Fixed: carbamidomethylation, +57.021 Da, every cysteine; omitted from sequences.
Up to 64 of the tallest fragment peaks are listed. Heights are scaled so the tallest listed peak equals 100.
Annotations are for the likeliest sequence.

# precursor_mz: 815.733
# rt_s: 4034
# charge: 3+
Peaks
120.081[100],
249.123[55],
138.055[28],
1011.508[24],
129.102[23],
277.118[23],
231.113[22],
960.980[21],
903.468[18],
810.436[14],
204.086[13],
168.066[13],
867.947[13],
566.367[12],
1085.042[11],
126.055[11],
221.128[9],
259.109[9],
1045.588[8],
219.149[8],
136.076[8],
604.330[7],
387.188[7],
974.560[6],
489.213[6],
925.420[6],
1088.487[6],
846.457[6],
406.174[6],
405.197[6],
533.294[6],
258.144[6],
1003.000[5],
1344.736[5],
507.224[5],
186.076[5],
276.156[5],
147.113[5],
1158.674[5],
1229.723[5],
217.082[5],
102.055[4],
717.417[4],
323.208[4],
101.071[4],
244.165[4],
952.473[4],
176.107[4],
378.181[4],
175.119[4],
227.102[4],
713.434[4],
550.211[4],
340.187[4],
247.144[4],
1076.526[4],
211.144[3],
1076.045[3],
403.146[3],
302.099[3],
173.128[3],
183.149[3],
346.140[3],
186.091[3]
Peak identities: 147.113 [y1], 276.156 [y2], 405.197 [y3], 533.294 [y4], 604.330 [y5], 717.417 [y6], 846.457 [y7], 974.560 [y8], 1045.588 [y9], 1158.674 [y10], 1229.723 [y11], 1344.736 [y12], 810.436 [y14(2+)], 867.947 [y15(2+)], 903.468 [y16(2+)], 960.980 [y17(2+)], 1011.508 [y18(2+)], 1085.042 [y19(2+)], 277.118 [b2], 129.102 [y1-H2O], 258.144 [y2-H2O], 387.188 [y3-H2O], 952.473 [y17-NH3(2+)], 1003.000 [y18-NH3(2+)], 1076.045 [y19-H2O(2+)], 259.109 [b2-H2O], 406.174 [b3-H2O], 507.224 [b4-H2O], 1076.526 [b19-H2O(2+)], 102.055 [a1], 249.123 [a2], 217.082 [TD internal], 302.099 [DAD internal], 403.146 [TDAD internal], 101.071 [imm. Q], 120.081 [imm. F]
Shortlist: {"EFFTDADFQDALAKEIAKEEK": 0.99}
PTMs: none
Elemental formula: C110H165N25O38
Calculated mass: 2444.1747 Da
Source protein: Leucine-rich repeat and coiled-coil domain-containing protein 1 (LRRCC1, Q9C099)
Species: Homo sapiens
Order taken from the database: E1-F2, F8-Q9

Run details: The sample derives from Homo sapiens. The sample: material: ejaculated spermatozoa. Digestion was done with trypsin. Dissociation method: HCD.